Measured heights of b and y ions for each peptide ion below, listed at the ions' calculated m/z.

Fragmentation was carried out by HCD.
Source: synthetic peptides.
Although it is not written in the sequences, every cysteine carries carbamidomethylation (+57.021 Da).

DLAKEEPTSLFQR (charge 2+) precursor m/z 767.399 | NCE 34
175.12:37 <y(1)>
229.12:39 <b(2)>
300.16:14 <b(3)>
303.18:5 <y(2)>
424.73:2 <y(7)²⁺>
428.25:4 <b(4)>
450.25:6 <y(3)>
557.29:19 <b(5)>
563.33:4 <y(4)>
617.82:26 <y(10)²⁺>
650.36:6 <y(5)>
653.34:16 <y(11)²⁺>
686.34:12 <b(6)>
709.89:14 <y(12)²⁺>
751.41:7 <y(6)>
848.46:100 <y(7)>
977.51:46 <y(8)>
1106.55:61 <y(9)>
1234.64:11 <y(10)>
1305.68:4 <y(11)>

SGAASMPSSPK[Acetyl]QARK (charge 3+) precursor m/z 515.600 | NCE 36
145.06:33 <b(2)>
147.11:4 <y(1)>
216.10:39 <b(3)>
287.14:6 <b(4)>
303.21:2 <y(2)>
374.17:2 <b(5)>
374.25:3 <y(3)>
385.24:21 <y(6)²⁺>
428.75:20 <y(7)²⁺>
472.27:9 <y(8)²⁺>
502.31:8 <y(4)>
520.80:100 <y(9)²⁺>
586.32:12 <y(10)²⁺>
629.83:6 <y(11)²⁺>
665.35:5 <y(12)²⁺>
672.42:5 <y(5)>
769.47:38 <y(6)>
856.50:17 <y(7)>
943.53:23 <y(8)>
1040.58:43 <y(9)>

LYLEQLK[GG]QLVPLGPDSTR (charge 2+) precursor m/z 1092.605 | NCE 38
175.12:7 <y(1)>
276.17:3 <y(2)>
277.15:29 <b(2)>
363.20:28 <y(3)>
390.24:9 <b(3)>
519.28:5 <b(4)>
575.28:6 <y(5)>
632.30:16 <y(6)>
647.34:6 <b(5)>
745.38:4 <y(7)>
760.42:4 <b(6)>
842.44:100 <y(8)>
941.51:20 <y(9)>
1002.56:1 <b(7)>
1054.59:16 <y(10)>
1182.65:14 <y(11)>
1424.79:8 <y(12)>
1537.87:3 <y(13)>

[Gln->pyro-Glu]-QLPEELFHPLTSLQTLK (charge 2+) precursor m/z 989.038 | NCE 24
147.11:8 <y(1)>
260.20:7 <y(2)>
322.18:3 <b(3)>
361.24:9 <y(3)>
451.22:3 <b(4)>
489.30:6 <y(4)>
569.33:8 <y(10)²⁺>
580.26:29 <b(5)>
594.31:3 <b(10)²⁺>
602.39:3 <y(5)>
642.87:8 <y(11)²⁺>
689.42:4 <y(6)>
693.35:29 <b(6)>
699.41:13 <y(12)²⁺>
763.93:11 <y(13)²⁺>
790.47:5 <y(7)>
840.41:9 <b(7)>
859.44:8 <b(15)²⁺>
876.98:33 <y(15)²⁺>
903.55:3 <y(8)>
977.47:74 <b(8)>
1000.60:100 <y(9)>
1137.66:38 <y(10)>
1187.61:5 <b(10)>
1284.73:19 <y(11)>
1288.66:3 <b(11)>
1397.82:5 <y(12)>
1616.83:6 <b(14)>
1717.88:2 <b(15)>
1830.96:4 <b(16)>

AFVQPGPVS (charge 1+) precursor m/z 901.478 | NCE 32
205.12:1 <y(2)>
219.11:23 <b(2)>
302.17:24 <y(3)>
318.18:11 <b(3)>
359.19:15 <y(4)>
446.24:2 <b(4)>
456.25:100 <y(5)>
543.29:2 <b(5)>
584.30:2 <y(6)>
600.31:2 <b(6)>

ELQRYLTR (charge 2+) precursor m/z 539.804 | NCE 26
175.12:64 <y(1)>
243.13:5 <b(2)>
276.17:26 <y(2)>
389.25:7 <y(3)>
418.74:15 <y(6)²⁺>
475.28:100 <y(7)²⁺>
527.29:16 <b(4)>
552.31:34 <y(4)>
690.36:5 <b(5)>
803.44:20 <b(6)>
904.49:63 <b(7)>

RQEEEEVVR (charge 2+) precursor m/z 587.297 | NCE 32
175.12:100 <y(1)>
285.17:4 <b(2)>
373.26:23 <y(3)>
414.21:17 <b(3)>
502.30:22 <y(4)>
543.25:8 <b(4)>
631.34:28 <y(5)>
672.29:24 <b(5)>
760.38:19 <y(6)>
801.34:75 <b(6)>
889.43:15 <y(7)>
900.41:71 <b(7)>
999.47:56 <b(8)>
1017.48:38 <y(8)>

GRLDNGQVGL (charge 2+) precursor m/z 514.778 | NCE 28
132.10:34 <y(1)>
189.12:100 <y(2)>
214.13:2 <b(2)>
288.19:26 <y(3)>
307.16:8 <b(6)²⁺>
327.21:2 <b(3)>
371.19:12 <b(7)²⁺>
420.72:7 <b(8)²⁺>
442.24:15 <b(4)>
556.28:6 <b(5)>
613.31:8 <b(6)>
741.36:80 <b(7)>
840.43:43 <b(8)>
897.45:14 <b(9)>

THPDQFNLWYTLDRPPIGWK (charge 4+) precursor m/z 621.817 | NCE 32
147.11:14 <y(1)>
239.11:29 <b(2)>
333.19:6 <y(2)>
363.66:2 <b(6)²⁺>
390.21:12 <y(3)>
420.69:9 <b(7)²⁺>
427.26:4 <y(7)²⁺>
451.19:6 <b(4)>
477.23:6 <b(8)²⁺>
484.77:5 <y(8)²⁺>
541.31:19 <y(9)²⁺>
579.25:28 <b(5)>
591.84:57 <y(10)²⁺>
673.37:100 <y(11)²⁺>
697.40:12 <y(6)>
726.32:14 <b(6)>
749.38:2 <y(18)³⁺>
766.41:40 <y(12)²⁺>
822.95:10 <y(13)²⁺>
840.36:33 <b(7)>
853.50:9 <y(7)>
879.97:4 <y(14)²⁺>
953.45:28 <b(8)>
968.53:10 <y(8)>
1081.62:9 <y(9)>
1139.53:3 <b(9)>
1182.66:13 <y(10)>
1345.73:5 <y(11)>

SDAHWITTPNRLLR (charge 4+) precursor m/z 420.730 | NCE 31
175.12:13 <y(1)>
203.07:8 <b(2)>
256.83:3 <y(6)³⁺>
288.20:1 <y(2)>
336.22:1 <y(5)²⁺>
384.75:43 <y(6)²⁺>
401.29:2 <y(3)>
411.16:9 <b(4)>
435.27:15 <y(7)²⁺>
469.61:35 <y(11)³⁺>
485.79:60 <y(8)²⁺>
493.28:11 <y(12)³⁺>
531.63:18 <y(13)³⁺>
542.34:50 <y(9)²⁺>
597.24:6 <b(5)>
635.37:100 <y(10)²⁺>
703.90:4 <y(11)²⁺>
710.33:2 <b(6)>
768.48:3 <y(6)>

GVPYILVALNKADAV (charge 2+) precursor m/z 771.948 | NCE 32
118.09:15 <y(1)>
157.10:8 <b(2)>
189.12:26 <y(2)>
254.15:18 <b(3)>
304.15:3 <y(3)>
417.21:19 <b(4)>
503.28:38 <y(5)>
530.30:38 <b(5)>
617.33:55 <y(6)>
643.38:35 <b(6)>
693.90:12 <y(13)²⁺>
730.41:48 <y(7)>
742.45:11 <b(7)>
743.44:3 <y(14)²⁺>
801.45:100 <y(8)>
813.49:8 <b(8)>
900.51:83 <y(9)>
926.57:4 <b(9)>
1013.60:79 <y(10)>
1126.68:33 <y(11)>
1239.75:5 <b(12)>
1289.75:8 <y(12)>
1354.77:7 <b(13)>
1386.80:8 <y(13)>

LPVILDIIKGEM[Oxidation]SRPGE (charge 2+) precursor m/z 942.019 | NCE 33
148.06:6 <y(1)>
211.14:40 <b(2)>
302.13:11 <y(3)>
310.21:100 <b(3)>
423.30:63 <b(4)>
458.24:5 <y(4)>
536.38:14 <b(5)>
545.27:6 <y(5)>
616.82:8 <y(11)²⁺>
651.41:77 <b(6)>
674.33:8 <y(12)²⁺>
692.30:8 <y(6)>
730.87:11 <y(13)²⁺>
764.49:36 <b(7)>
787.42:26 <y(14)²⁺>
791.46:11 <b(14)²⁺>
821.35:7 <y(7)>
877.58:11 <b(8)>
878.37:67 <y(8)>
885.48:44 <y(16)²⁺>
1006.46:53 <y(9)>
1062.69:4 <b(10)>
1119.55:40 <y(10)>
1191.73:4 <b(11)>
1232.63:26 <y(11)>
1347.66:35 <y(12)>
1460.74:33 <y(13)>
1573.83:8 <y(14)>
1672.89:5 <y(15)>

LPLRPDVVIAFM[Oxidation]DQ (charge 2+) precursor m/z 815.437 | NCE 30
147.08:34 <y(1)>
211.14:3 <b(2)>
262.10:48 <y(2)>
409.14:62 <y(3)>
445.78:12 <b(8)²⁺>
480.33:16 <b(4)>
502.32:21 <b(9)²⁺>
537.84:21 <b(10)²⁺>
556.21:33 <y(4)>
611.37:7 <b(11)²⁺>
627.24:23 <y(5)>
692.41:24 <b(6)>
740.33:14 <y(6)>
742.40:4 <b(13)²⁺>
791.48:25 <b(7)>
890.55:72 <b(8)>
1003.63:100 <b(9)>
1074.67:86 <b(10)>
1221.74:49 <b(11)>
1306.65:2 <y(11)>
1368.77:15 <b(12)>
1483.80:7 <b(13)>